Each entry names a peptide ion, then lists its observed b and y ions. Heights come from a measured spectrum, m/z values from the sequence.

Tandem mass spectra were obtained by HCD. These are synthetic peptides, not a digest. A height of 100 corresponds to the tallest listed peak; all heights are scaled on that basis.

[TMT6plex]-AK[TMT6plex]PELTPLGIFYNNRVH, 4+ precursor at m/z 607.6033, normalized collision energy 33
156.077 37 y1
255.145 2 y2
320.170 2 y5^2
329.736 4 b2^2
401.701 7 y6^2
411.246 2 y3
442.784 11 b4^2
475.236 13 y7^2
499.326 15 b5^2
525.289 10 y4
531.778 2 y8^2
549.850 67 b6^2
560.288 1 y9^2
598.376 2 b7^2
639.332 24 y5
654.918 19 b8^2
658.465 1 b2
683.429 100 b9^2
725.089 9 b15^3
739.971 27 b10^2
758.112 8 b16^3
802.395 26 y6
813.505 6 b11^2
949.464 20 y7
1062.548 1 y8
1098.692 3 b6
1119.569 5 y9

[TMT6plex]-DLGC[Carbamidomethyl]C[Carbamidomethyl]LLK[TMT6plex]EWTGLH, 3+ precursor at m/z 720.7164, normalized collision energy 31
156.077 100 y1
269.161 7 y2
326.182 15 y3
345.197 4 b1
427.230 11 y4
606.851 4 y8^2
613.309 7 y5
675.333 4 b4
709.899 30 b8^2
742.352 4 y6
774.420 41 b9^2
835.364 4 b5
867.460 22 b10^2
917.983 22 b11^2
946.494 59 b12^2
948.448 4 b6
1003.036 93 b13^2
1061.532 4 b7

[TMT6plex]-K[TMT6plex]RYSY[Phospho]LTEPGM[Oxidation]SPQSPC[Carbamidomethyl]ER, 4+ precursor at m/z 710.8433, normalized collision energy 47
175.119 83 y1
281.126 15 y4^2
304.162 16 y2
331.880 11 b4^3
372.268 11 b2^2
412.890 28 b5^3
437.198 6 y7^2
450.584 7 b6^3
453.800 6 b3^2
464.192 15 y3
497.316 21 b4^2
561.245 95 y4
587.428 10 b1
618.831 45 b5^2
648.277 100 y5
675.373 25 b6^2
725.897 25 b7^2
776.336 29 y6
790.418 54 b8^2
838.944 10 b9^2
867.455 19 b10^2
873.388 89 y7
960.420 31 y8

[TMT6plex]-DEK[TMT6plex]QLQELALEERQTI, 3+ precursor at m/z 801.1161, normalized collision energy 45
132.102 9 y1
233.150 5 y2
345.197 66 b1
416.252 26 b3^2
474.240 36 b2
480.282 73 b4^2
517.309 30 y4
536.824 40 b5^2
600.853 70 b6^2
646.352 44 y5
665.374 100 b7^2
721.916 37 b8^2
757.435 23 b9^2
775.394 16 y6
831.498 5 b3
888.479 8 y7
959.516 28 y8
1072.600 14 y9
1201.642 8 y10
1329.701 11 y11
1442.826 5 b8

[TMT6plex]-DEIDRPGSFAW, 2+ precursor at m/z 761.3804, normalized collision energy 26
205.097 14 y1
276.134 13 y2
345.197 27 b1
423.203 3 y3
429.730 11 b5^2
474.240 28 b2
506.767 5 b7^2
550.283 8 b8^2
587.324 9 b3
623.817 22 b9^2
659.335 79 b10^2
664.309 33 y6
702.351 100 b4
820.410 86 y7
858.452 21 b5
935.437 8 y8
1048.521 19 y9
1177.564 25 y10
1317.664 4 b10

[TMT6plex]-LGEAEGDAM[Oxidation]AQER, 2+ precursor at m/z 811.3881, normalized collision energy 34
175.119 56 y1
304.162 7 y2
343.254 58 b1
400.276 17 b2
432.220 7 y3
503.257 15 y4
529.318 54 b3
600.355 22 b4
721.330 42 y6
729.398 43 b5
786.419 8 b6
893.378 10 y8
901.446 100 b7
972.484 26 b8
1022.421 4 y9
1093.458 8 y10
1119.519 6 b9
1190.556 5 b10
1222.500 2 y11
1279.522 13 y12
1318.615 3 b11
1447.657 4 b12

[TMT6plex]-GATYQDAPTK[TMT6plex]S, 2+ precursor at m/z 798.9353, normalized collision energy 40
287.192 20 b1
358.229 29 b2
459.276 36 b3
463.308 14 y2
622.340 19 b4
661.408 50 y4
732.445 47 y5
750.398 16 b5
847.472 9 y6
865.425 100 b6
936.462 24 b7
975.531 10 y7
1138.594 9 y8

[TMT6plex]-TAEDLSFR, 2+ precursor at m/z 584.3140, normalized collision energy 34
175.119 41 y1
322.187 5 y2
331.218 13 b1
402.255 7 b2
409.219 5 y3
522.303 92 y4
531.298 13 b3
637.330 12 y5
646.325 100 b4
759.409 18 b5
766.373 4 y6
837.410 11 y7
846.441 23 b6
993.509 6 b7

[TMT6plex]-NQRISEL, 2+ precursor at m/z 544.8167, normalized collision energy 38
132.102 30 y1
261.145 7 y2
344.213 32 b1
348.177 7 y3
371.232 14 b4^2
414.748 19 b5^2
461.261 3 y4
472.272 29 b2
479.269 100 b6^2
617.362 8 y5
628.373 6 b3
745.420 12 y6
828.489 4 b5

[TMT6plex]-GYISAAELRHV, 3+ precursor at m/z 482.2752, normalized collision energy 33
118.086 5 y1
255.145 12 y2
262.669 8 y4^2
287.192 7 b1
327.190 7 y5^2
362.709 27 y6^2
398.227 11 y7^2
411.246 15 y3
441.743 7 y8^2
450.255 100 b2
524.330 48 y4
563.339 55 b3
595.840 26 b9^2
650.371 52 b4
653.373 52 y5
664.370 14 b10^2
721.408 32 b5
724.410 55 y6
792.445 10 b6
795.447 22 y7
882.479 18 y8
921.488 5 b7

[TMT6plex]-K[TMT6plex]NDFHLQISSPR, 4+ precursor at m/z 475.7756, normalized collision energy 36
175.119 5 y1
272.172 6 y2
351.239 2 b2^2
359.204 5 y3
367.547 12 b5^3
405.241 3 b6^3
408.753 100 b3^2
446.236 31 y4
447.927 8 b7^3
469.264 3 y8^2
482.287 58 b4^2
542.799 2 y9^2
550.816 56 b5^2
559.320 32 y5
607.358 9 b6^2
687.378 27 y6
800.462 11 y7
816.498 5 b3
963.566 4 b4

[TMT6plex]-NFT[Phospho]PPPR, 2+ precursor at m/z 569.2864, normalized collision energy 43
175.119 30 y1
272.172 16 y2
344.213 35 b1
369.224 19 y3
466.277 100 y4
491.282 17 b2

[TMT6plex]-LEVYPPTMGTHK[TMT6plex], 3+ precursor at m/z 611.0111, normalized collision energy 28
257.171 35 y2^2
307.695 13 y3^2
336.206 22 y4^2
343.254 5 b1
376.276 31 y1
401.726 20 y5^2
452.250 1 y6^2
472.297 9 b2
500.776 5 y7^2
513.335 33 y2
549.302 78 y8^2
571.365 35 b3
614.382 15 y3
630.834 5 y9^2
671.404 33 y4
680.368 1 y10^2
728.379 5 b11^2
734.429 100 b4
744.890 2 y11^2
802.444 13 y5
831.481 2 b5
903.492 7 y6
1000.545 14 y7
1029.582 10 b7
1097.598 4 y8
1160.622 2 b8
1318.691 4 b10